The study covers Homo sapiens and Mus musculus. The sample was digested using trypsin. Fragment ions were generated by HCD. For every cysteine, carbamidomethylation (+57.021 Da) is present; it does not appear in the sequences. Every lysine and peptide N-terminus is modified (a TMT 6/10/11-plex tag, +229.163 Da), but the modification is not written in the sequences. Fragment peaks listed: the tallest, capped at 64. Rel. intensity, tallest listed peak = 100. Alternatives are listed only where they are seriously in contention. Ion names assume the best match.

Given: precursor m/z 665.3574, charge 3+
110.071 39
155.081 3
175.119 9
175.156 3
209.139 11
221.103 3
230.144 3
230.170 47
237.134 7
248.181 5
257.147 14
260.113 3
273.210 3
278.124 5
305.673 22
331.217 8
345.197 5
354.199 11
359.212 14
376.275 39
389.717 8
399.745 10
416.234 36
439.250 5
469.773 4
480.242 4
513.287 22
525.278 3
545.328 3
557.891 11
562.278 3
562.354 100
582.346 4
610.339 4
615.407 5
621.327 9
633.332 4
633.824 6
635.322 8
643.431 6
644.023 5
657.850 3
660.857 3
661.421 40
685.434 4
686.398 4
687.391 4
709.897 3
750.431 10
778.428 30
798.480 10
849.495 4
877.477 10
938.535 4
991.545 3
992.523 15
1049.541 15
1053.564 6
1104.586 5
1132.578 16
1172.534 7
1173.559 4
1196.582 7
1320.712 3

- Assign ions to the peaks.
  y1 (376.275) | y2 (562.354) | y3 (661.421) | y3²⁺ (331.217) | y4 (798.480) | y4²⁺ (399.745) | b1 (359.212) | b2 (416.234) | b3 (513.287) | b4 (610.339) | b6 (778.428) | b8 (992.523) | b9 (1049.541) | b10 (1196.582) | y2-NH3 (545.328) | y6-CH4SO (938.535) | y7-CH4SO (1053.564) | b10-CH4SO (1132.578) | a4 (582.346) | a6 (750.431) | parent-CH4SO³⁺ (644.023) | int(GP) (155.081) | int(HV-CO) (209.139) | int(HV) (237.134) | int(PPAVD) (480.242) | imm. H (110.071) | intact tag (230.170)

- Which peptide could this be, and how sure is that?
  - EGPPPAVDGM(ox)HVWK (prob. 99%)

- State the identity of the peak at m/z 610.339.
  m/z 610.339 corresponds to b4, i.e. the first 4 residues (EGPP), charge 1+.

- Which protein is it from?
  Prenylcysteine oxidase 1 (Pcyox1, Q9CQF9, Mus musculus), residues 393 to 406.

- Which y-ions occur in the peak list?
  y1, y2, y3 and y4.